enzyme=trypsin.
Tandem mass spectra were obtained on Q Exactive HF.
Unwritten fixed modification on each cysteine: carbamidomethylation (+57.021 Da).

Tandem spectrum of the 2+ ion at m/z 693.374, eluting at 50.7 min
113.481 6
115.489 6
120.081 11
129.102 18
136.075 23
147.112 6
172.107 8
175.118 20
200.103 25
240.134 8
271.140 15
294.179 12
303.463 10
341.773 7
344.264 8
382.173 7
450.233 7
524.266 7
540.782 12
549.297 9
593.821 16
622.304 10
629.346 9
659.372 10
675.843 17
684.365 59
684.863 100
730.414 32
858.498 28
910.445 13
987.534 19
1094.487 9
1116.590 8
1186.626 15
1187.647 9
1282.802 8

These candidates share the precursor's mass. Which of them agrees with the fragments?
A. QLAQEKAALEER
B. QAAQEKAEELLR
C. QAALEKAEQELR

B, sequence QAAQEKAEELLR.

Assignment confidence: firm, 99%
Fragment matches: 172.107 is a2, 175.118 is y1, 200.103 is b2, 271.140 is b3, 382.173 is b4-NH3, 549.297 is y9-H2O 2+, 593.821 is y10 2+, 629.346 is y11 2+, 659.372 is y5, 684.365 is parent-H2O 2+, 684.863 is parent-NH3 2+, 730.414 is y6, 858.498 is y7, 987.534 is y8, 1186.626 is y10